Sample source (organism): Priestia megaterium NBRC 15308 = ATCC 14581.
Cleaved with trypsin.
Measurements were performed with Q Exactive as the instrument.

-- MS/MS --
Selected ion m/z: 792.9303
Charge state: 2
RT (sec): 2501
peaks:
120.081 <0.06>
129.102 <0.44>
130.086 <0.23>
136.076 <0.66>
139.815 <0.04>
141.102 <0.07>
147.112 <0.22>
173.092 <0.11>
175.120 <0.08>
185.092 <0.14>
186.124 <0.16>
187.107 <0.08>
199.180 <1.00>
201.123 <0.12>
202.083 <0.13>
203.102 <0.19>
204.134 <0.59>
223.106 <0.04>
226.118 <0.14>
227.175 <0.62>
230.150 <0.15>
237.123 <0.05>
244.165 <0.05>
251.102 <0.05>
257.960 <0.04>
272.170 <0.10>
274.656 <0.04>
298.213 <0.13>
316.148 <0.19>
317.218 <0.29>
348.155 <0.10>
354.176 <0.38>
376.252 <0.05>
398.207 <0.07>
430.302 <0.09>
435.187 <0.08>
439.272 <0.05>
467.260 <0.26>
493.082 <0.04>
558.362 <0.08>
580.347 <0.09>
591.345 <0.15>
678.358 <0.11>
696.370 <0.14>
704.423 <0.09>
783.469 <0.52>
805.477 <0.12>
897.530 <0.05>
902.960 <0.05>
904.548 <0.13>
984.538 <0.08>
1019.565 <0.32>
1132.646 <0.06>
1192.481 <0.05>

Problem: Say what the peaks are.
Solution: 147.112 -> y1 +K; 376.252 -> y3 +TK; 591.345 -> y5 +SQ; 704.423 -> y6 +L; 805.477 -> y7 +T; 904.548 -> y8 +V; 1019.565 -> y9 +D; 1132.646 -> y10 +I; 203.102 -> b2 +TT; 129.102 -> y1-H2O; 130.086 -> y1-NH3; 185.092 -> b2-H2O; 348.155 -> b3-H2O; 435.187 -> b4-H2O; 316.148 -> internal-SID; 136.076 -> imm. Y

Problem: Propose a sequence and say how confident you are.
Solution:
1. TTYSIDVTLSQTKK, 99%
Likely also present: IIATSNSNPQQIIGK (2+), giving 204.134 -> y2; 227.175 -> b2; 298.213 -> b3; 317.218 -> y3; 430.302 -> y4; 558.362 -> y5; 783.469 -> y7